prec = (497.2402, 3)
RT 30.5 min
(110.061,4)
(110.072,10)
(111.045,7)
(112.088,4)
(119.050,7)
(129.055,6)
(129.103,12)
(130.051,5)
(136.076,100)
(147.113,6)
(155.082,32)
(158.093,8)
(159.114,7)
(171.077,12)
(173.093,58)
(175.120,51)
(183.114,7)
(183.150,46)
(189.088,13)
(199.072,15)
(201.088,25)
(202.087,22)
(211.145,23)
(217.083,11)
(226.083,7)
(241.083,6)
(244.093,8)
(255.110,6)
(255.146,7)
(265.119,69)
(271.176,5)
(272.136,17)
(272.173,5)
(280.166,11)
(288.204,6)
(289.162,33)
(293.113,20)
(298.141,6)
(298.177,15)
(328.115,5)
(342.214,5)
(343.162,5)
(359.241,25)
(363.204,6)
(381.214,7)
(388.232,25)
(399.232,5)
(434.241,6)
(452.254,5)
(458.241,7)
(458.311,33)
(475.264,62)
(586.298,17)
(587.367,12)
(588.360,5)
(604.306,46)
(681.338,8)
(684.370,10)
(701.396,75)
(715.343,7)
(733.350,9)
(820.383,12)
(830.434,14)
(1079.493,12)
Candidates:
1. AEPLSTASQ(+0.98)ESVNR: 0.90
Modified residues: deamidation on Q9
Backbone bonds with an ion: 10 of 13
Organism: Homo sapiens
Observed mass: 1488.699 Da
Peak labels:
- y4, 475.26
- a2, 173.09
- y1, 175.12
- y5, 604.31
- y2, 289.16
- b2, 201.09
- y3, 388.23
- y5-H2O, 586.30
- y2-NH3, 272.14
- internal PLS, 298.18
- y7, 820.38
- y10, 1079.49
- internal PLS-H2O, 280.17
- y6, 733.35
- y1-NH3, 158.09
- y4-NH3, 458.24
- y6-H2O, 715.34
- b3, 298.14
- Imm-R-NH3, 112.09

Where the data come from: The biological material was derived from Homo sapiens. Protein cleavage by trypsin. Peptides were fragmented with HCD.